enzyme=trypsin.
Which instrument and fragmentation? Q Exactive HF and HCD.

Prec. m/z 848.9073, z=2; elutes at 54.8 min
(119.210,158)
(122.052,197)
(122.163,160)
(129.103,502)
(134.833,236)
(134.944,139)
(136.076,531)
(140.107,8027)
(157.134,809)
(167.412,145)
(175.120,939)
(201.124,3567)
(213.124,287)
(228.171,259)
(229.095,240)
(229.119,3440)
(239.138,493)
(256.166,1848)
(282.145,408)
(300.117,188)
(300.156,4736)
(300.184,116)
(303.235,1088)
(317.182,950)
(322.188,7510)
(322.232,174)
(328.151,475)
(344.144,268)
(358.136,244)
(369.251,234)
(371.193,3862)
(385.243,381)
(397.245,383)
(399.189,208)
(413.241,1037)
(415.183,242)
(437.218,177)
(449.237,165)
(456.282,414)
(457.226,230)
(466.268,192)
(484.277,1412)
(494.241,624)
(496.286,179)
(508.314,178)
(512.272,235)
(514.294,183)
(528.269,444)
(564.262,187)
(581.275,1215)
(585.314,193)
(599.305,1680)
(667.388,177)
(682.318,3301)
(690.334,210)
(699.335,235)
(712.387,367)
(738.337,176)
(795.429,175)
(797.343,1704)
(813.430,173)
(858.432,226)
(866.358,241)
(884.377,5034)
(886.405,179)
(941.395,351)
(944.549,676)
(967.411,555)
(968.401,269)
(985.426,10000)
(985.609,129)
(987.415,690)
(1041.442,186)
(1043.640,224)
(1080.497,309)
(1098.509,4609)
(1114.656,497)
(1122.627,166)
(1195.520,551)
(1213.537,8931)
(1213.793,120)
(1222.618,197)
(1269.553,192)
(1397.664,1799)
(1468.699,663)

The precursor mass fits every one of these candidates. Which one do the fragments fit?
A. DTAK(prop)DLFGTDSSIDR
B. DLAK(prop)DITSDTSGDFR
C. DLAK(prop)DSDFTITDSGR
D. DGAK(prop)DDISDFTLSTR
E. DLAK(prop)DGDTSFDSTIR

Option B: DLAK(prop)DITSDTSGDFR.

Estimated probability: 0.90
Ion assignments:
y1: 175.12
a2: 201.12
int AK(prop)-CO: 228.17
b2: 229.12
int AK(prop): 256.17
b3-H2O: 282.15
b3: 300.16
y2: 322.19
int LAK(prop): 369.25
int AK(prop)D: 371.19
int K(prop)DI: 413.24
y3: 437.22
a4: 456.28
b4-H2O: 466.27
b4: 484.28
y4: 494.24
y5: 581.28
b5: 599.31
y6: 682.32
y12-H2O++: 690.33
y12++: 699.34
b6: 712.39
b7-H2O: 795.43
y7: 797.34
b7: 813.43
y8-H2O: 866.36
y8: 884.38
y9-H2O: 967.41
y9-NH3: 968.40
y9: 985.43
y10-H2O: 1080.50
y10: 1098.51
y11-H2O: 1195.52
y11: 1213.54
y12: 1397.66
y13: 1468.70